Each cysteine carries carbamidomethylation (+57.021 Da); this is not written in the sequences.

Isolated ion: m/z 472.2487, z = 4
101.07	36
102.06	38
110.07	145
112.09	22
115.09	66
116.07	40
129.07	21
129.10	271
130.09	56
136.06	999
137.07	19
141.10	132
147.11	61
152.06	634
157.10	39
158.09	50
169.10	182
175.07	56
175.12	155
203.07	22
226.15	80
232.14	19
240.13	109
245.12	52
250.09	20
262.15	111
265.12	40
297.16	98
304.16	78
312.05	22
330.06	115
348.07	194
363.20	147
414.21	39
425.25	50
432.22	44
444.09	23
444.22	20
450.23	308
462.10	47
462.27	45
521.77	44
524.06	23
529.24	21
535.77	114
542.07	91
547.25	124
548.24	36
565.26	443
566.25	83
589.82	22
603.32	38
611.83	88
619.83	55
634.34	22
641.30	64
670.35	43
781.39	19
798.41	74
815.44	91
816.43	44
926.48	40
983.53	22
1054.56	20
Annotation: 175.12: y1, 262.15: y2, 363.20: y3, 450.23: y4, 565.26: y5, 432.22: y9 2+, 226.15: b2, 157.10: b3 2+, 670.35: b6, 798.41: b7, 611.83: b12 2+, 158.09: y1-NH3, 245.12: y2-NH3, 547.25: y5-H2O, 548.24: y5-NH3, 535.77: y11-H2O 2+, 781.39: b7-NH3, 603.32: b12-NH3 2+, 240.13: internal-PAA, 297.16: internal-PAAG, 425.25: internal-QKPA, 101.07: Q immonium, 112.09: R-NH3 immonium
Matches:
1) KPSQTQQKPAAGVDSTSR (prob. 0.99)
PTMs: none
Elemental formula: C77H132N26O29
Monoisotopic mass: 1884.9654 Da
Share of listed intensity explained: 36%
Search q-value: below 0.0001
Measured neutral mass: 1884.966 Da
Order not shown by the fragments: K1-P2, Q4-Q6, K8-P9, A10-G12

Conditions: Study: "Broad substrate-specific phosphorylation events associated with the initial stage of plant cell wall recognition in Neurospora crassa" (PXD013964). Derived from Neurospora crassa. The sample: strain: FGSC 2489; genotype: wild type; medium: Vogel's salts, pre-grown on 2% sucrose; treatment: cellobiose; dose: 0.5%; time: 2 minute. The digest was prepared with trypsin. Instrument of acquisition: Q Exactive.